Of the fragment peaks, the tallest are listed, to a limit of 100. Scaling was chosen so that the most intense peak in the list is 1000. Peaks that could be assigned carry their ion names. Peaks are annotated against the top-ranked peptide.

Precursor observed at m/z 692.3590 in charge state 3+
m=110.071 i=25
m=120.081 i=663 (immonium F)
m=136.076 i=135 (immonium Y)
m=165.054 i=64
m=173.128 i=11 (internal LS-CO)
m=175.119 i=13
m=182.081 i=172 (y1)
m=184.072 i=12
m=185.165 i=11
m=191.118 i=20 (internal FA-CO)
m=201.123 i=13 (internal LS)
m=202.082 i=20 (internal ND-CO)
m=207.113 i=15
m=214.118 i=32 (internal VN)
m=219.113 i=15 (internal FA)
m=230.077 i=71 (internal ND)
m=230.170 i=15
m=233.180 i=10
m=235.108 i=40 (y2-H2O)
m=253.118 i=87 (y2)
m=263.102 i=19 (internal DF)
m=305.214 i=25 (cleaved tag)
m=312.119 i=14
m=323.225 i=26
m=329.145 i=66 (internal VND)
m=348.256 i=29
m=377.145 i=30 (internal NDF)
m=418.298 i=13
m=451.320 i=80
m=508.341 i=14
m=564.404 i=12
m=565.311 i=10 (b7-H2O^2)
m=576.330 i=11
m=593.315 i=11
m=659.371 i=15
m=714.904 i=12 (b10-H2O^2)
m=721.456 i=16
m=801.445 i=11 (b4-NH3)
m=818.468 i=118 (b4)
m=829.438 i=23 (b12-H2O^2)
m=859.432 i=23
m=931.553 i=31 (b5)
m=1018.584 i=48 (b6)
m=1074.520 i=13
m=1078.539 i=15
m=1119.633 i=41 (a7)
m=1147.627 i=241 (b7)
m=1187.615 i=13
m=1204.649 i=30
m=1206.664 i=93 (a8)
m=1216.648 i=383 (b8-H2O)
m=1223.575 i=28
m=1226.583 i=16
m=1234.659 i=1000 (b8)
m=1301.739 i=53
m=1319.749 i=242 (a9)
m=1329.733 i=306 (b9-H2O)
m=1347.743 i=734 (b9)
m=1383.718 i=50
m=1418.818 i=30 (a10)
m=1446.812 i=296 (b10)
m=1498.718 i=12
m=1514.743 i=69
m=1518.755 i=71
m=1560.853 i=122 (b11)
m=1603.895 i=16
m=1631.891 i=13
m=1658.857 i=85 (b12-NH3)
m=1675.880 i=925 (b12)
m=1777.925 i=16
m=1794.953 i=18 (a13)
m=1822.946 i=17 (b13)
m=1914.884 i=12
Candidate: (tmtpro)-RLEDLSESIVNDFAY
Conf.: secure
Other contenders: none in contention
Modifications: a TMTpro tag on the N-terminus; Molecular formula: C86[13C]7H144N20[15N]2O31; Monoisotopic mass: 2074.0543 Da; Backbone bonds with an ion: 11 of 14; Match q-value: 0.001; Species: Rattus norvegicus; Residues the ladder does not order: R1-D4

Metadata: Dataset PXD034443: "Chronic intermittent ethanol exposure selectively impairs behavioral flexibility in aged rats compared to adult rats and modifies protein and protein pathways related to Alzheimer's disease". The sample was sourced from Rattus norvegicus. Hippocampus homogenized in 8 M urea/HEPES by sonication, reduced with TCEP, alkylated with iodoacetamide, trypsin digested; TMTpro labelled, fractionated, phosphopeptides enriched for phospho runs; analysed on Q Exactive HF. The sample: material: hippocampus; time: aged (70 weeks old at start); tmt mix: ethanol gavage and water gavage rats; fraction: 20. Protease for the digest: trypsin. Run on Q Exactive HF.